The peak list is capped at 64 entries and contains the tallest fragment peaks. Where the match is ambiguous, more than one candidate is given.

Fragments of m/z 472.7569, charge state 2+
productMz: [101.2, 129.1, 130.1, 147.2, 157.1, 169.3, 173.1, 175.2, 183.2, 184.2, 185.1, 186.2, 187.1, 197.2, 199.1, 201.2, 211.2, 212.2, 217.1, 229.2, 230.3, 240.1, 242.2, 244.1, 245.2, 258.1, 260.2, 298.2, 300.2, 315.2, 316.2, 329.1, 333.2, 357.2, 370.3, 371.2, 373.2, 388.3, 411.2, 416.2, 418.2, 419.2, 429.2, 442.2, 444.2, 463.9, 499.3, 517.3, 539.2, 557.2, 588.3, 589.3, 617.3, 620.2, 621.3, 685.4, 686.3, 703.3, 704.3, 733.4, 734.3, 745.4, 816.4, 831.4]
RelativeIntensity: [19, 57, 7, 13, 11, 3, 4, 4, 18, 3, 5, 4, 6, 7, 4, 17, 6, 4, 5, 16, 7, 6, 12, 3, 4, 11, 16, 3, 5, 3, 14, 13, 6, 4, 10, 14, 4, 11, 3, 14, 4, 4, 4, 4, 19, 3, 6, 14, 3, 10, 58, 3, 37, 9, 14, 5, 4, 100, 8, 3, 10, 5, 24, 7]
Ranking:
#1 GALDAEQLK - 0.99
Theoretical neutral mass: 943.4975 Da | Mass error: +1.9 ppm | Explained intensity: 57% | Bond coverage: 8 of 8 | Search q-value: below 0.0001
Fragment assignments: 101.2 (a2); 129.1 (b2 or y1-H2O); 147.2 (y1); 242.2 (b3); 260.2 (y2); 329.1 (a4); 357.2 (b4); 370.3 (y3-H2O); 371.2 (y3-NH3); 388.3 (y3); 444.2 (y8^2+); 463.9 (precursor-H2O^2+); 499.3 (y4-H2O); 517.3 (y4); 539.2 (b6-H2O); 557.2 (b6); 588.3 (y5); 589.3 (y5 13C); 703.3 (y6); 704.3 (y6 13C); 816.4 (y7)

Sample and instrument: Organism of origin: Salmonella phage SPN3US. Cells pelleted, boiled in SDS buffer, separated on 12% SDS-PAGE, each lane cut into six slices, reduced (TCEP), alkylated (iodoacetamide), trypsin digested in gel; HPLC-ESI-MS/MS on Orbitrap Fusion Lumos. Conditions of this sample: material: cells; medium: M9CA medium with glucose. The enzyme used for digestion was trypsin. Mass spectrometer used: Orbitrap Fusion Lumos. MS2 resolution: low (0.5 m/z tolerance).